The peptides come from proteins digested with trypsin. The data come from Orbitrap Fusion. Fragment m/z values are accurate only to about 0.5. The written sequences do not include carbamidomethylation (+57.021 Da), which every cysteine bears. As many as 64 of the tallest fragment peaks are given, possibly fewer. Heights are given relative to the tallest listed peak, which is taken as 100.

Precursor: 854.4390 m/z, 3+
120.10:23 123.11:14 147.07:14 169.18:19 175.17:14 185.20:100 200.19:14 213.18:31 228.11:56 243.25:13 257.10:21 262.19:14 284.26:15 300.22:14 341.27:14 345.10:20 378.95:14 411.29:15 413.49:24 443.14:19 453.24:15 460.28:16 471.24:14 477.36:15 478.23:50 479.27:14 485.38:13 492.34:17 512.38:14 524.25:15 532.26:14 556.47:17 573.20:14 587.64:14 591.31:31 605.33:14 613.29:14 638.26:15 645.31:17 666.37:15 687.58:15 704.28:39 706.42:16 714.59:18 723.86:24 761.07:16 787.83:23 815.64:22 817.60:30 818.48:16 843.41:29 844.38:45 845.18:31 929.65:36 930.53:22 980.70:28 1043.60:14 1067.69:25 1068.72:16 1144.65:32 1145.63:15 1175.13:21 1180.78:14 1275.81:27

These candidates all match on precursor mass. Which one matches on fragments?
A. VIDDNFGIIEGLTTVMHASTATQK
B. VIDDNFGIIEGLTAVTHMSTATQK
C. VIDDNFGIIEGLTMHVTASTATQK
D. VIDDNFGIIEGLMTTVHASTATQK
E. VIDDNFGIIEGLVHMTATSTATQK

D

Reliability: 0.99
Labelled peaks: [(185.20, "a2"), (844.38, "y16 2+"), (704.28, "b6"), (929.65, "y18 2+"), (1144.65, "y11"), (213.18, "b2"), (843.41, "y8"), (723.86, "y14 2+"), (787.83, "y15 2+"), (120.10, "Imm-F"), (1175.13, "y22 2+"), (443.14, "b4"), (706.42, "y7"), (1145.63, "y11 isotope"), (638.26, "y12 2+"), (147.07, "y1"), (1043.60, "y10"), (300.22, "a3")]